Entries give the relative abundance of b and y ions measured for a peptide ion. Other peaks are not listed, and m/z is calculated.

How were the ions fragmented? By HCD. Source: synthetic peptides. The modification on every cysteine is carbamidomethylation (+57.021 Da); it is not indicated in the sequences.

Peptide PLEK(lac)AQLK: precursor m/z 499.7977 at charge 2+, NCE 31
<pre>
* 147.113 -> 91 [y1]
* 211.144 -> 63 [b2]
* 260.197 -> 27 [y2]
* 270.655 -> 7 [b4++]
* 306.174 -> 4 [b5++]
* 340.187 -> 12 [b3]
* 388.255 -> 6 [y3]
* 451.271 -> 6 [y7++]
* 459.293 -> 23 [y4]
* 540.303 -> 25 [b4]
* 611.340 -> 17 [b5]
* 659.409 -> 41 [y5]
* 739.398 -> 20 [b6]
* 788.451 -> 100 [y6]
* 901.535 -> 57 [y7]
</pre>

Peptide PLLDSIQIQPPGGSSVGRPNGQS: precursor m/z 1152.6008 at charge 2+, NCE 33
<pre>
* 211.144 -> 7 [b2]
* 324.228 -> 5 [b3]
* 439.255 -> 17 [b4]
* 526.287 -> 11 [b5]
* 639.371 -> 3 [b6]
* 715.348 -> 3 [y7]
* 767.430 -> 14 [b7]
* 880.514 -> 7 [b8]
* 1008.572 -> 6 [b9]
* 1102.524 -> 4 [y12]
* 1199.576 -> 12 [y13]
* 1296.629 -> 100 [y14]
* 1424.688 -> 17 [y15]
* 1537.772 -> 13 [y16]
* 1665.830 -> 8 [y17]
</pre>

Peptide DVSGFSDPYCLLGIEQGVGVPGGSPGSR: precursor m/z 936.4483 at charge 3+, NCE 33
<pre>
* 175.119 -> 13 [y1]
* 215.103 -> 6 [b2]
* 302.135 -> 1 [b3]
* 357.680 -> 13 [y8++]
* 359.156 -> 2 [b4]
* 416.225 -> 8 [y4]
* 503.257 -> 1 [y5]
* 506.225 -> 3 [b5]
* 560.279 -> 3 [y6]
* 593.257 -> 1 [b6]
* 617.300 -> 9 [y7]
* 642.321 -> 2 [y14++]
* 708.284 -> 3 [b7]
* 714.353 -> 100 [y8]
* 727.373 -> 5 [y16++]
* 813.421 -> 6 [y9]
* 870.443 -> 30 [y10]
* 969.511 -> 5 [y11]
* 1026.533 -> 13 [y12]
* 1128.430 -> 2 [b10]
* 1154.591 -> 3 [y13]
* 1241.514 -> 3 [b11]
* 1283.634 -> 6 [y14]
* 1354.598 -> 2 [b12]
* 1411.620 -> 3 [b13]
* 1453.739 -> 2 [y16]
* 1524.704 -> 2 [b14]
</pre>

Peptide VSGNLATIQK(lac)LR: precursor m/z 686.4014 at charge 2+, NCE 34
<pre>
* 175.119 -> 19 [y1]
* 187.108 -> 12 [b2]
* 244.129 -> 3 [b3]
* 288.203 -> 7 [y2]
* 358.172 -> 11 [b4]
* 471.256 -> 7 [b5]
* 488.319 -> 11 [y3]
* 542.293 -> 2 [b6]
* 599.346 -> 2 [b11++]
* 616.378 -> 29 [y4]
* 643.341 -> 3 [b7]
* 729.462 -> 25 [y5]
* 830.509 -> 82 [y6]
* 901.547 -> 100 [y7]
* 1014.631 -> 25 [y8]
* 1128.674 -> 6 [y9]
* 1185.695 -> 16 [y10]
* 1272.727 -> 10 [y11]
</pre>

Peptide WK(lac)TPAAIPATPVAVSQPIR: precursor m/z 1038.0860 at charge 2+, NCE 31
<pre>
* 175.119 -> 2 [y1]
* 288.203 -> 1 [y2]
* 385.256 -> 5 [y3]
* 387.203 -> 31 [b2]
* 483.790 -> 1 [y9++]
* 488.250 -> 48 [b3]
* 513.314 -> 2 [y4]
* 585.303 -> 1 [b4]
* 600.346 -> 2 [y5]
* 618.359 -> 1 [y12++]
* 656.340 -> 3 [b5]
* 674.901 -> 1 [y13++]
* 727.377 -> 6 [b6]
* 770.452 -> 1 [y7]
* 794.464 -> 3 [y16++]
* 840.461 -> 14 [b7]
* 844.988 -> 1 [y17++]
* 937.514 -> 1 [b8]
* 951.030 -> 1 [b18++]
* 966.573 -> 12 [y9]
* 1008.551 -> 1 [b9]
* 1067.621 -> 2 [y10]
* 1109.599 -> 1 [b10]
* 1138.658 -> 2 [y11]
* 1235.711 -> 100 [y12]
* 1348.795 -> 9 [y13]
* 1376.757 -> 1 [b13]
* 1419.832 -> 5 [y14]
* 1490.869 -> 2 [y15]
* 1587.922 -> 24 [y16]
* 1688.969 -> 8 [y17]
</pre>

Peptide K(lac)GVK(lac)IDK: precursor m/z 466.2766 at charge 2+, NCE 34
<pre>
* 147.113 -> 31 [y1]
* 258.145 -> 25 [b2]
* 262.140 -> 46 [y2]
* 279.168 -> 1 [b4++]
* 337.708 -> 1 [y5++]
* 357.213 -> 100 [b3]
* 375.224 -> 32 [y3]
* 557.329 -> 26 [b4]
* 575.340 -> 38 [y4]
* 670.413 -> 4 [b5]
* 674.408 -> 22 [y5]
* 731.430 -> 87 [y6]
* 785.440 -> 3 [b6]
</pre>

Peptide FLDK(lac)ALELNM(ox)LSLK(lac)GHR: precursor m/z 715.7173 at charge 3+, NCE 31
<pre>
* 175.119 -> 93 [y1]
* 261.160 -> 100 [b2]
* 312.178 -> 18 [y2]
* 341.703 -> 5 [y5++]
* 369.199 -> 80 [y3]
* 376.187 -> 14 [b3]
* 385.219 -> 28 [y6++]
* 441.761 -> 6 [y7++]
* 445.237 -> 26 [b7++]
* 501.779 -> 10 [b8++]
* 515.279 -> 41 [y8++]
* 569.315 -> 50 [y4]
* 572.301 -> 22 [y9++]
* 576.303 -> 25 [b4]
* 628.843 -> 16 [y10++]
* 632.318 -> 11 [b10++]
* 682.399 -> 67 [y5]
* 693.364 -> 6 [y11++]
* 749.906 -> 41 [y12++]
* 769.432 -> 97 [y6]
* 785.424 -> 58 [y13++]
* 882.516 -> 37 [y7]
* 885.483 -> 22 [y14++]
* 889.467 -> 8 [b7]
* 917.487 -> 7 [b15++]
* 942.996 -> 38 [y15++]
* 999.538 -> 7 [y16++]
* 1002.551 -> 8 [b8]
* 1029.551 -> 16 [y8]
* 1143.594 -> 19 [y9]
* 1256.678 -> 8 [y10]
* 1263.629 -> 5 [b10]
* 1385.721 -> 25 [y11]
* 1498.805 -> 4 [y12]
* 1569.842 -> 4 [y13]
</pre>

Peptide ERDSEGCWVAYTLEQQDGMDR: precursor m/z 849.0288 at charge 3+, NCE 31
<pre>
* 175.119 -> 54 [y1]
* 286.151 -> 21 [b2]
* 290.146 -> 25 [y2]
* 337.641 -> 1 [b6++]
* 401.178 -> 6 [b3]
* 417.656 -> 5 [b7++]
* 421.186 -> 7 [y3]
* 425.180 -> 1 [y7++]
* 478.208 -> 83 [y4]
* 489.701 -> 1 [y8++]
* 510.696 -> 27 [b8++]
* 560.230 -> 31 [b9++]
* 593.235 -> 27 [y5]
* 595.748 -> 9 [b10++]
* 596.767 -> 12 [y10++]
* 617.253 -> 11 [b5]
* 674.274 -> 10 [b6]
* 677.280 -> 3 [b11++]
* 721.293 -> 57 [y6]
* 727.804 -> 1 [b12++]
* 763.351 -> 2 [y13++]
* 834.305 -> 50 [b7]
* 976.926 -> 2 [b16++]
* 978.395 -> 100 [y8]
* 1020.384 -> 71 [b8]
* 1091.479 -> 62 [y9]
* 1119.452 -> 34 [b9]
* 1190.490 -> 65 [b10]
* 1192.526 -> 67 [y10]
* 1353.553 -> 17 [b11]
* 1355.590 -> 24 [y11]
* 1426.627 -> 31 [y12]
* 1454.600 -> 10 [b12]
* 1525.695 -> 3 [y13]
* 1567.685 -> 3 [b13]
* 1696.727 -> 4 [b14]
</pre>

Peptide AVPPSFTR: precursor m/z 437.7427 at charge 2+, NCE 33
<pre>
* 171.113 -> 5 [b2]
* 175.119 -> 45 [y1]
* 268.166 -> 11 [b3]
* 276.167 -> 10 [y2]
* 365.218 -> 25 [b4]
* 423.235 -> 28 [y3]
* 452.250 -> 100 [b5]
</pre>

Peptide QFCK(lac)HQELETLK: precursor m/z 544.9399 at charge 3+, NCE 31
<pre>
* 147.113 -> 100 [y1]
* 260.197 -> 49 [y2]
* 276.134 -> 11 [b2]
* 302.189 -> 2 [y5++]
* 361.245 -> 29 [y3]
* 490.287 -> 29 [y4]
* 499.269 -> 49 [y8++]
* 599.327 -> 32 [y9++]
* 603.371 -> 24 [y5]
* 636.281 -> 3 [b4]
* 636.788 -> 1 [b9++]
* 732.414 -> 32 [y6]
* 743.853 -> 1 [b11++]
* 773.340 -> 1 [b5]
* 860.472 -> 28 [y7]
* 901.398 -> 1 [b6]
* 997.531 -> 8 [y8]
</pre>